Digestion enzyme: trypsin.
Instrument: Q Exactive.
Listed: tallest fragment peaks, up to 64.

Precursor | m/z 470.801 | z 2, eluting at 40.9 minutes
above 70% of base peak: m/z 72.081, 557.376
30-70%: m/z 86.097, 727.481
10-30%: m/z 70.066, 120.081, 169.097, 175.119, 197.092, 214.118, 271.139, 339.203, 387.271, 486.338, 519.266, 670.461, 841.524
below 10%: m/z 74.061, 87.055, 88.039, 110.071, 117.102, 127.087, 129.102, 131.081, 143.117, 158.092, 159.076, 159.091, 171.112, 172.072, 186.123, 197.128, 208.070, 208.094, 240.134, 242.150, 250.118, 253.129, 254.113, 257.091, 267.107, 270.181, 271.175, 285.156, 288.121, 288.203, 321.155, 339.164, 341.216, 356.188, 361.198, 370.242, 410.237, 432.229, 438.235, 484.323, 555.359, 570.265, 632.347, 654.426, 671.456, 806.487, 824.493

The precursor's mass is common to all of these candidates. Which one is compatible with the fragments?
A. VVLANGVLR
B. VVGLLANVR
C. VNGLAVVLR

C.

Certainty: very high
Fragment matches: Imm-V 72.081; Imm-L/I 86.097; Imm-N 87.055; GL-CO internal 143.117; y1-NH3 158.092; GL internal 171.112; NG internal 172.072; y1 175.119; a2 186.123; b2-NH3 197.092; b2 214.118; GLA internal 242.150; b3-H2O 253.129; b3-NH3 254.113; AVV internal 270.181; b3 271.139; y2-NH3 271.175; NGL internal 285.156; y2 288.203; GLAV internal 341.216; y3-NH3 370.242; y3 387.271; b5-NH3 438.235; y4 486.338; y5 557.376; y6 670.461; y7 727.481; y8-NH3 824.493; y8 841.524